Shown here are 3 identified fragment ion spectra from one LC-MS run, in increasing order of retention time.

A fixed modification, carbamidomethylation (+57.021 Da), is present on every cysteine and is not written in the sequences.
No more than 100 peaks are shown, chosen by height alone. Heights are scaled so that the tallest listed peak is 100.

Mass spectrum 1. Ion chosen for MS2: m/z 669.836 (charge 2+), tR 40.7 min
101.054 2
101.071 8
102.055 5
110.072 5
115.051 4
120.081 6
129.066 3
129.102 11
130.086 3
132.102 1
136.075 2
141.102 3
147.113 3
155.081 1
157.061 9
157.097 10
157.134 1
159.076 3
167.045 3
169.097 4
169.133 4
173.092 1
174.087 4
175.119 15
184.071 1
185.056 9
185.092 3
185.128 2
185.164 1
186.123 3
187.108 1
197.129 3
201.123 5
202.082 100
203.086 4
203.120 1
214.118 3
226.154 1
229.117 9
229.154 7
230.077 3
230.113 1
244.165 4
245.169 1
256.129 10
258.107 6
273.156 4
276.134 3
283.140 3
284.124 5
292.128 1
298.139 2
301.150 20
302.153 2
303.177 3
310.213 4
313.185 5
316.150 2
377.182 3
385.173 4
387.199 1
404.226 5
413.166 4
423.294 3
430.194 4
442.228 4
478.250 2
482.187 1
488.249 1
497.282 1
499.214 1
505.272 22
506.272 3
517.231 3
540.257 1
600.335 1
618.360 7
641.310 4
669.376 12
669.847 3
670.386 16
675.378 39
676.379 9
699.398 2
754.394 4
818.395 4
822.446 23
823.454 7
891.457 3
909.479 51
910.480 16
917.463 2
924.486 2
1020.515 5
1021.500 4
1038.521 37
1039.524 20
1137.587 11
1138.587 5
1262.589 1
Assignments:
- imm(Q), 101.07
- imm(E), 102.06
- imm(F), 120.08
- a2, 174.09
- y1, 175.12
- b2-H2O, 184.07
- b2-NH3, 185.06
- internal-NV-CO, 186.12
- internal-VE-CO, 201.12
- b2, 202.08
- b2 M+1, 203.09
- internal-NV, 214.12
- internal-VE, 229.12
- internal-TQ, 230.11
- a3, 273.16
- b3-H2O, 283.14
- b3-NH3, 284.12
- internal-SFG, 292.13
- internal-VES-H2O, 298.14
- b3, 301.15
- b3 M+1, 302.15
- y2, 303.18
- internal-VES, 316.15
- y3-NH3, 387.20
- y3, 404.23
- b4-NH3, 413.17
- b4, 430.19
- y4-NH3, 488.25
- b5-H2O, 499.21
- y4, 505.27
- y4 M+1, 506.27
- b5, 517.23
- y5, 618.36
- y6, 675.38
- y6 M+1, 676.38
- y7, 822.45
- y7 M+1, 823.45
- y8, 909.48
- y8 M+1, 910.48
- y9-H2O, 1020.52
- y9-NH3, 1021.50
- y9, 1038.52
- y9 M+1, 1039.52
- y10, 1137.59
- y10 M+1, 1138.59
Leading candidate: SNVESFGITTQR - 0.99
Modifications: none; Cleavages seen: 10 of 11; Source protein: WD domain, G-beta repeat protein (MXAN_4130, Q1D4W8); Species: Myxococcus xanthus; Residues the ladder does not order: S1-N2

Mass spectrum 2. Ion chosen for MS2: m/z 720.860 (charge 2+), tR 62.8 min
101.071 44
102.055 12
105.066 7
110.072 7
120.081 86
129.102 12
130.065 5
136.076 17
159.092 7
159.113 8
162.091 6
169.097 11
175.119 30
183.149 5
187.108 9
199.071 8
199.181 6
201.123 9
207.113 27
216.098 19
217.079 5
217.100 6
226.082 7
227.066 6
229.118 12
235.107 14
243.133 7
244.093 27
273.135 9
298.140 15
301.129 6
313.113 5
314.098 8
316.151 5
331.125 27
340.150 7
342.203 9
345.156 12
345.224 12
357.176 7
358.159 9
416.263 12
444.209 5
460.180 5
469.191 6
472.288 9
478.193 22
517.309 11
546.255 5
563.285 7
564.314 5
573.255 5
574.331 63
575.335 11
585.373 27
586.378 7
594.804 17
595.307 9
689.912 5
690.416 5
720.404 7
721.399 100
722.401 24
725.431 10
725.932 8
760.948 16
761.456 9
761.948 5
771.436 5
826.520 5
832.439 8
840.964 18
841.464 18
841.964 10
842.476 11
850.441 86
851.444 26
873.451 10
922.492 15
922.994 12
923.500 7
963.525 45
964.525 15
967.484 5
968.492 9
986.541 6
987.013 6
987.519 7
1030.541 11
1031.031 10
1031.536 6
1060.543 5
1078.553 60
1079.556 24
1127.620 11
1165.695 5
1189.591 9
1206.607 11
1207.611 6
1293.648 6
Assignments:
- imm(Q), 101.07
- imm(E), 102.06
- imm(F), 120.08
- y1, 175.12
- internal-DL-CO, 201.12
- a2, 207.11
- internal-SQ, 216.10
- internal-SQ M+1, 217.10
- internal-DL, 229.12
- b2, 235.11
- internal-LE, 243.13
- internal-QD, 244.09
- internal-SQD-H2O, 313.11
- internal-SQD, 331.13
- internal-DLE-H2O, 340.15
- b3-H2O, 345.16
- y3, 345.22
- internal-QDL, 357.18
- internal-DLE, 358.16
- y4, 416.26
- internal-SQDL, 444.21
- b4-H2O, 460.18
- b4, 478.19
- y5, 517.31
- y6, 574.33
- y6 M+1, 575.34
- y11-H2O++, 594.80
- y11-H2O++ M+1, 595.31
- y8-H2O, 832.44
- y8, 850.44
- y8 M+1, 851.44
- y9, 963.53
- y9 M+1, 964.53
- y10-H2O, 1060.54
- y10, 1078.55
- y10 M+1, 1079.56
- y11-NH3, 1189.59
- y11, 1206.61
- y11 M+1, 1207.61
- y12, 1293.65
Leading candidate: FSQDLEFGTAGLR - 0.99
Modifications: none; Cleavages seen: 10 of 12; Source protein: Phosphoglucomutase/phosphomannomutase (MXAN_5717, Q1D0G8); Species: Myxococcus xanthus; Residues the ladder does not order: E6-F7, G11-L12

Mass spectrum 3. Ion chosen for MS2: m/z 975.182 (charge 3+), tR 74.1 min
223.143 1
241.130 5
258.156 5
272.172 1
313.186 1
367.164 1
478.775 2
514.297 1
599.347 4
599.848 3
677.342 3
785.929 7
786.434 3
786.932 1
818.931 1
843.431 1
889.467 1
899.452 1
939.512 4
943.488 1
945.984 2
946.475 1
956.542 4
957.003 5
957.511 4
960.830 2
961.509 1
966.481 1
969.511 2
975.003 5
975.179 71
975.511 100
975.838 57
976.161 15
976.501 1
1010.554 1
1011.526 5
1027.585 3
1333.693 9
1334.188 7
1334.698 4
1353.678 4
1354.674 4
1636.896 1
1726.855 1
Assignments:
- b2-NH3, 241.13
- b2, 258.16
- y2, 272.17
- y8++, 478.78
- y9++, 514.30
- y11++, 599.35
- y11++ M+1, 599.85
- b13++, 677.34
- y14++, 785.93
- y14++ M+1, 786.43
- y14++ M+2, 786.93
- y25+++, 889.47
- b17++, 899.45
- y8-NH3, 939.51
- y8, 956.54
- y17++, 957.00
- y17++ M+1, 957.51
- precursor-NH3+++, 969.51
- precursor+++, 975.18
- precursor+++ M+1, 975.51
- precursor+++ M+2, 975.84
- y9-NH3, 1010.55
- b10, 1011.53
- y9, 1027.59
- y25++, 1333.69
- y25++ M+1, 1334.19
- y25++ M+2, 1334.70
- b13, 1353.68
- b13 M+1, 1354.67
- b16, 1726.86
Leading candidate: TRPVVQSGADQVDMLEAVAPGQFVRPR - 0.90
Modifications: none; Cleavages seen: 8 of 26; Source protein: Molybdopterin molybdenumtransferase (moeA, Q1D4N6); Species: Myxococcus xanthus; Residues the ladder does not order: T1-R2, P3-D10, Q11-D13, M14-E16, P20-R25, P26-R27

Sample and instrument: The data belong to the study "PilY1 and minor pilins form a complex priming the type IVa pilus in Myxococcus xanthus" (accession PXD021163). Derived from Myxococcus xanthus DK 1622. Experimental condition: strain: DK1622 derivative. Enzyme: trypsin. The peptides were measured on Q Exactive.